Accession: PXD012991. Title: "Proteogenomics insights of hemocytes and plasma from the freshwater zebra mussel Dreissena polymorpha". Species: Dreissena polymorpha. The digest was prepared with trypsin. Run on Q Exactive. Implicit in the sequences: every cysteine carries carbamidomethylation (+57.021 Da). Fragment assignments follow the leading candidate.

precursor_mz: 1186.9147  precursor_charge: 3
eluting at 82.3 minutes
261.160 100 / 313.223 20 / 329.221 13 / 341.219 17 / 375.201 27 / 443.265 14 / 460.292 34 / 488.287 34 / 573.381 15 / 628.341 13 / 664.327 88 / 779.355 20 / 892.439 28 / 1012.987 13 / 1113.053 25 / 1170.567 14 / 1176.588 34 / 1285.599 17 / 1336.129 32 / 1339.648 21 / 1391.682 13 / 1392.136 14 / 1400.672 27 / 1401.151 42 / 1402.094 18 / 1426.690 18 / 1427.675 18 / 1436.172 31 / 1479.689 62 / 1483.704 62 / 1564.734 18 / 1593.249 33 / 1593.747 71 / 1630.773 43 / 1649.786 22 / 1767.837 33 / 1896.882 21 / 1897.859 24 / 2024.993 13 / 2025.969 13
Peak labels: y5 at 664.327; y6 +D at 779.355; y7 +I at 892.439; y10 +GNI at 1176.588; y11 +Y at 1339.648; y12 +S at 1426.690; y13 +G at 1483.704; y14 +F at 1630.773; y15 +H at 1767.837; y16 +E at 1896.882; y17 +K at 2024.993; y17²⁺ at 1012.987; y19²⁺ +SI at 1113.053; y20²⁺ +D at 1170.567; y22²⁺ +TE at 1285.599; y23²⁺ +T at 1336.129; y25²⁺ +AE at 1436.172; y26²⁺ +S at 1479.689; y28²⁺ +GL at 1564.734; y29²⁺ +G at 1593.249; y30²⁺ +L at 1649.786; b2 +IF at 261.160; b5 +LGG at 488.287; y24-NH3²⁺ at 1392.136; y25-NH3²⁺ at 1427.675; a5 at 460.292; internal-SIK at 329.221; internal-NII at 341.219; internal-FLGG at 375.201; y29²⁺+i at 1593.747
Plausible peptides:
1. IFLGGLSAETTEDSIKEHFGSYGNIIDCVVMR (prob. 99%)
Molecular formula: C156H244N40O51S2
Calculated monoisotopic mass: 3557.7171 Da
Precursor mass error: +1.5 ppm
Share of listed intensity explained: 83%
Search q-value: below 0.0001
Neutral mass: 3557.722 Da